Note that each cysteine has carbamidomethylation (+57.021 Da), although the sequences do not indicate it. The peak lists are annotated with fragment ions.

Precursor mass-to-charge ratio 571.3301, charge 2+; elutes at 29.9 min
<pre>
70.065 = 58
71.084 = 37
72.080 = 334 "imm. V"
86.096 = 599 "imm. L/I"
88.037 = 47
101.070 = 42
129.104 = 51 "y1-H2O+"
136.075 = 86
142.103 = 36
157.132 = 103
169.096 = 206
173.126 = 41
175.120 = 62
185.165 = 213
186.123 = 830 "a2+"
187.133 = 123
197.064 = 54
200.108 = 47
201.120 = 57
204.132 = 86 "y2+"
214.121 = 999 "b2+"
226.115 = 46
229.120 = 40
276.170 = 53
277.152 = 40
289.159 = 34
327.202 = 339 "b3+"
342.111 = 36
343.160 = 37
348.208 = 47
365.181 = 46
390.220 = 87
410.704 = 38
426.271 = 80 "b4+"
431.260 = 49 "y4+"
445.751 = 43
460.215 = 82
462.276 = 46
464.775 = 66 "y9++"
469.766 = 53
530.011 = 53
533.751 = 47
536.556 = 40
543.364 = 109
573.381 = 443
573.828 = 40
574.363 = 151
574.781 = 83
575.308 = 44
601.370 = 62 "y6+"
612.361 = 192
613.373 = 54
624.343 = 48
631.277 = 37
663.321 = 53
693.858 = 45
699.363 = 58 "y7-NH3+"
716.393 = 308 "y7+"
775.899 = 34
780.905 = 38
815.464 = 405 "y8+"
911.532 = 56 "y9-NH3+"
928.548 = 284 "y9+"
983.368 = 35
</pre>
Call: NVIVN(+0.98)GINIGK 98%
Elemental formula: C50H88N14O16
Mass error: -4.0 ppm
Bonds covered: 6 of 10
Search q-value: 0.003
Stretches of unproven order: N1-V2, G6-I7, N8-I9, G10-K11

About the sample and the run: The specimen is from Pseudomonas taiwanensis. Conditions of this sample: strain: VLB120; material: cells. Proteins were subjected to digestion with trypsin. The experiment used 6550 iFunnel Q-TOF LC/MS as its mass spectrometer.